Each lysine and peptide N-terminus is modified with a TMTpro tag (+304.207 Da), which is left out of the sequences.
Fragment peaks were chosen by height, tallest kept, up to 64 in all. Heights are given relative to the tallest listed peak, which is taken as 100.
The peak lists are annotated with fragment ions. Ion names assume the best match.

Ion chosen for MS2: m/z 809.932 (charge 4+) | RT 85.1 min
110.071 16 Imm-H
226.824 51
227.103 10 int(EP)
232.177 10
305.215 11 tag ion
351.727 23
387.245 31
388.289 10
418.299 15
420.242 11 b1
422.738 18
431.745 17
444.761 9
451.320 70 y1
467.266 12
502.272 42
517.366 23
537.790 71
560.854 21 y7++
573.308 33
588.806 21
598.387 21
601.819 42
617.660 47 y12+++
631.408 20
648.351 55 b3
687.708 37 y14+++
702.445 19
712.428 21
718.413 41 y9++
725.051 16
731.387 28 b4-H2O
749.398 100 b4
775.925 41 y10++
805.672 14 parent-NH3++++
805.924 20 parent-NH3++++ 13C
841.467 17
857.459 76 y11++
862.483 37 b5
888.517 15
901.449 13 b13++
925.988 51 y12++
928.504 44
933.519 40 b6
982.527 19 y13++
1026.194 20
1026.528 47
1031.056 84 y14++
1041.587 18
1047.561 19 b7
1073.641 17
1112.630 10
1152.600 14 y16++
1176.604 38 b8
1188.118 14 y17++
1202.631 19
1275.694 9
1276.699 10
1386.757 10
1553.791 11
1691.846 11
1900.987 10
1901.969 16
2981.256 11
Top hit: DLDTIANEPLHYDWEALRESIK
ID confidence: confident
Formula: C133[13C]14H228N32[15N]4O45 | Theoretical neutral mass: 3235.7010 Da | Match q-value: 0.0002
Probably mixed in: IVNAADDAAGLAISENFK, 3+, precursor 809.78. Ions: 517.366 [b2] | 598.387 [y2] | 631.408 [b3] | 702.445 [b4] | 712.428 [y3] | 841.467 [y4] | 928.504 [y5] | 1041.587 [y6] | 1112.630 [y7] | 1202.631 [b10] | 1386.757 [b12]

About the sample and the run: Proteins were proteolysed with trypsin. Acquisition was done on Orbitrap Fusion Lumos.